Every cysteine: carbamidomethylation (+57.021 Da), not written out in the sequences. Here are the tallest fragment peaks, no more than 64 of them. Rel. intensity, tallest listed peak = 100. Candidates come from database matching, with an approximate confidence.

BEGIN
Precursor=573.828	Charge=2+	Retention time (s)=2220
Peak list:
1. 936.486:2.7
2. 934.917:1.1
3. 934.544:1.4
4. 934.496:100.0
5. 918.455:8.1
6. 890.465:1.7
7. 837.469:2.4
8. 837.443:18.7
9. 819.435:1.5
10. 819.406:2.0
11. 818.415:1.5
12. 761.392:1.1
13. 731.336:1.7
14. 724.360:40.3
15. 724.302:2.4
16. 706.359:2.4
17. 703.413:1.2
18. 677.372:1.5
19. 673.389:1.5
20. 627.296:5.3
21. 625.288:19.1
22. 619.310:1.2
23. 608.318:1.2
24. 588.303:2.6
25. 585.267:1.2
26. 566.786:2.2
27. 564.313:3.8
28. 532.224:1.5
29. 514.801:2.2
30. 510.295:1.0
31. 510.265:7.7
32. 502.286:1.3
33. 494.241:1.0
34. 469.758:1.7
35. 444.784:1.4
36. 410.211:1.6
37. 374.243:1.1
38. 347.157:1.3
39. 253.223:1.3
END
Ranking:
1) VIPLVDYTAR [near certain]
Modifications: none | Elemental formula: C53H87N13O15 | Calculated mass: 1145.6445 Da | Share of listed intensity explained: 75% | Bond coverage: 5 of 9 | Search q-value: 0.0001 | From protein: Heat-inducible transcription repressor HrcA (hrcA, B8GXP3)
Matched peaks: 934.496 [y8+]; 724.360 [y6+]; 625.288 [y5+]; 837.443 [y7+]; 510.265 [y4+]; 588.303 [int PLVDY]; 819.435 [y7-H2O+]

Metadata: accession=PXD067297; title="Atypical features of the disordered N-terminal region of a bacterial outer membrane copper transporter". Taxon: Caulobacter vibrioides NA1000. Conditions of this sample: strain: NA1000; medium: PYE. For digestion, trypsin was used. Recorded on timsTOF Pro.